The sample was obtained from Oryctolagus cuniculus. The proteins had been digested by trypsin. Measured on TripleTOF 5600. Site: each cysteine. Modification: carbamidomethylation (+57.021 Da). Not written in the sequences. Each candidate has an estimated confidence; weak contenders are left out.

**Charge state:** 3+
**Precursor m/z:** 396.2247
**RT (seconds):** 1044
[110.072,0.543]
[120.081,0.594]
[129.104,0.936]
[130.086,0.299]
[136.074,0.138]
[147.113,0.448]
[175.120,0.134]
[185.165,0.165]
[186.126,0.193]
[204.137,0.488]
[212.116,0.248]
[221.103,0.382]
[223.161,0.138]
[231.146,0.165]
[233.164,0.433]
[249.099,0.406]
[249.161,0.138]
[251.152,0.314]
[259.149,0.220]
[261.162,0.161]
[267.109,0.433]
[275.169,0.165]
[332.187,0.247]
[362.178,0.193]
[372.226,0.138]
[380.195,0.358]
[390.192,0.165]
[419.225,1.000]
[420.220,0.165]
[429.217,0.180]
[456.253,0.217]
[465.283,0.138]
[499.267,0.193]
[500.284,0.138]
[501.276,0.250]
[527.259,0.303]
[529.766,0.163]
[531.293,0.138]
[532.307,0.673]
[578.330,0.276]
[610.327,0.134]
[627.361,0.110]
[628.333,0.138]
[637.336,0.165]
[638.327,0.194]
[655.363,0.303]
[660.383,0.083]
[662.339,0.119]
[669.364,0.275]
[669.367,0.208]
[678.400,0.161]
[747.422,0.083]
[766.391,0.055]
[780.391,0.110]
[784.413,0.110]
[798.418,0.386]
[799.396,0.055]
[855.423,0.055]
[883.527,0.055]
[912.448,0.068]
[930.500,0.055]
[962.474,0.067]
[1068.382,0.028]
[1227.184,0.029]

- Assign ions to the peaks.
  y1 147.11, y2 204.14, y3 275.17, y4 332.19, y5 419.23, y6 532.31, y7 669.37, y8 798.42, y9²⁺ 456.25, b5 655.36, y1-H2O 129.10, y1-NH3 130.09, y8-H2O 780.39, b2-NH3 259.15, b3-NH3 372.23, b3-H2O²⁺ 186.13, b4-H2O 500.28, b4-NH3 501.28, b5-H2O 637.34, b5-NH3 638.33, a5 627.36, internal FL-CO 233.16, internal EH-H2O 249.10, internal HL 251.15, internal FL 261.16, internal EH 267.11, internal LEH 380.20, internal FLEH 527.26, immonium H 110.07, immonium F 120.08

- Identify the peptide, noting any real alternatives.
  KFLEHLSGAGK - 99%